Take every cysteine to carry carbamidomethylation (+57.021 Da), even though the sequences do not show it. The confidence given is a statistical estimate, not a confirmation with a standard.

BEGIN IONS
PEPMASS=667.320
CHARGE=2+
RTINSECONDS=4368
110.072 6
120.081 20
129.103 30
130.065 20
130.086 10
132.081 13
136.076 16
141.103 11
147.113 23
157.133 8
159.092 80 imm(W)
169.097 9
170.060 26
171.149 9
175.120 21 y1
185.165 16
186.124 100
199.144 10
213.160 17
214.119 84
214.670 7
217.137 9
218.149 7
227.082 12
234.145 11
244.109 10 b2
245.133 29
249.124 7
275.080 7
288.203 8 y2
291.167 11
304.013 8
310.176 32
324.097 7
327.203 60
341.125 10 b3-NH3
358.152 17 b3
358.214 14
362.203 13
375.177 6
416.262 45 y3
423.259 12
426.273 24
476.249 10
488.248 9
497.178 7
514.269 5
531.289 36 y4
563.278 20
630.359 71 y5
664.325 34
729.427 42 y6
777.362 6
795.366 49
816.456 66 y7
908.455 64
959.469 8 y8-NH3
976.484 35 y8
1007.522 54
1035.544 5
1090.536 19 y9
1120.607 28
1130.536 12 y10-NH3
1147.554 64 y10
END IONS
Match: WGNCSVVDQIR (firm)
PTMs: only the fixed ones
Calculated monoisotopic mass: 1332.6245 Da
Intensity explained: 35%
Bonds covered: 10 of 10
Order not fixed by the main ion series: none
Another precursor seems to contribute: NVIVIMTSNAGSK (2+), giving y1 147.113, b2 214.119, y2 234.145, y3 291.167, b3 327.203, y4 362.203, b4 426.273, y5 476.249, y6 563.278, y7 664.325, y8 795.366, y9 908.455, y10 1007.522, y11 1120.607

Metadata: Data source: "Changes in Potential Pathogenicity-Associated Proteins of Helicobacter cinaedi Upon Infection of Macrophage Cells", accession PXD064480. The analysed material came from Helicobacter cinaedi CCUG 18818 = ATCC BAA-847. Recorded for this sample: strain: ATCC BAA-847. Protein digestion was performed with trypsin. MS instrument: Q Exactive HF.